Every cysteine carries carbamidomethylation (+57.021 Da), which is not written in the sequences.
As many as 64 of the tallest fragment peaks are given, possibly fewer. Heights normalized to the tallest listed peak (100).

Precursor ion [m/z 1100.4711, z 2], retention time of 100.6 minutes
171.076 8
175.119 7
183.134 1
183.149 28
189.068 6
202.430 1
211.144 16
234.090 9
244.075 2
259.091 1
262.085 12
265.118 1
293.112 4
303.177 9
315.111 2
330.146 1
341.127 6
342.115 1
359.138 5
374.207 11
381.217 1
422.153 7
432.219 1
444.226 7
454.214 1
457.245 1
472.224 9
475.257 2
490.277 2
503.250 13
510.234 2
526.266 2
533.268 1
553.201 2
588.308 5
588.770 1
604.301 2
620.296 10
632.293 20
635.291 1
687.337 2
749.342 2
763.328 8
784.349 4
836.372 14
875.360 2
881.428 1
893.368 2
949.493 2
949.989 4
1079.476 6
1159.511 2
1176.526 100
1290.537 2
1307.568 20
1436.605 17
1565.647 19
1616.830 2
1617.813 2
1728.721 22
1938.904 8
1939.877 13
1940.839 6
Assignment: CTPIYEEMPGWSESTEGAR
Confidence: 0.99
Runners-up: none close
Formula: C93H138N24O34S2; Mass error: +1.3 ppm; Bonds covered: 15 of 18; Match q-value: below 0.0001; From protein: Adenylosuccinate synthetase (purA, Q5LTU4); Location: 367-385; Neutral mass: 2198.928 Da
Ions assigned: 175.12 = y1 | 183.15 = int(PI-CO) | 211.14 = int(PI) | 234.09 = a2 | 244.08 = b2-H2O | 259.09 = int(EE) | 262.09 = b2 | 265.12 = int(YE-CO) | 293.11 = int(YE) | 303.18 = y3 | 341.13 = b3-H2O | 359.14 = b3 | 374.21 = int(PIY) | 422.15 = int(YEE) | 432.22 = y4 | 444.23 = a4 | 454.21 = b4-H2O | 472.22 = b4 | 475.26 = int(TPIY) | 503.25 = int(PIYE) | 533.27 = y5 | 588.77 = y11²⁺ | 620.30 = y6 | 632.29 = int(PIYEE) | 635.29 = b5 | 749.34 = y7 | 763.33 = int(PIYEEM) | 836.37 = y8 | 875.36 = b7-H2O | 893.37 = b7 | 1079.48 = y10 | 1159.51 = y11-NH3 | 1176.53 = y11 | 1290.54 = y12-NH3 | 1307.57 = y12 | 1436.61 = y13 | 1565.65 = y14 | 1728.72 = y15

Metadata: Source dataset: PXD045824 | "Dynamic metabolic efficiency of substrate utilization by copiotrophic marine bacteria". The study's record names Alteromonas macleodii and Ruegeria pomeroyi DSS-3. Experimental condition: strain: DSS-3; material: cells; medium: acetate. The enzyme used for digestion was trypsin. MS instrument: Orbitrap Fusion.